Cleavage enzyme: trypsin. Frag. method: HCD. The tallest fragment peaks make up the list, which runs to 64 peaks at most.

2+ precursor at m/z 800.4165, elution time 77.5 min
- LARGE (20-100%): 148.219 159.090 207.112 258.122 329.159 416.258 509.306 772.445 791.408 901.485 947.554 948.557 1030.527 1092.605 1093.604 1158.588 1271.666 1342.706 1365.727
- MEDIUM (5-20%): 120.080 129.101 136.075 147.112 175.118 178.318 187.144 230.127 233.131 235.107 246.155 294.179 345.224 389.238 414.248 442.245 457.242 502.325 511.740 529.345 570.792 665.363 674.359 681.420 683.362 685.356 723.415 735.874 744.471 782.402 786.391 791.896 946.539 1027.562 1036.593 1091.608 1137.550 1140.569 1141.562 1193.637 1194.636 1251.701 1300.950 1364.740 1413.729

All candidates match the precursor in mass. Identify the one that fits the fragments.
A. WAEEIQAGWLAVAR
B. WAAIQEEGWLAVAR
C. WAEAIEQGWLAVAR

B. b and y ion matches: 9 for A, 15 for B and 9 for C.

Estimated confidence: near certain, 99%
Peak labels: 175.118 is y1; 246.155 is y2; 345.224 is y3; 416.258 is y4; 529.345 is y5; 772.445 is y7; 901.485 is y8; 1030.527 is y9; 1158.588 is y10; 1271.666 is y11; 1342.706 is y12; 1413.729 is y13; 258.122 is b2; 329.159 is b3; 442.245 is b4; 1140.569 is y10-18; 1141.562 is y10-17; 570.792 is y10-18^2+; 230.127 is a2; 414.248 is a4; 791.408 is p-18^2+; 791.896 is p-17^2+; 159.090 is immonium W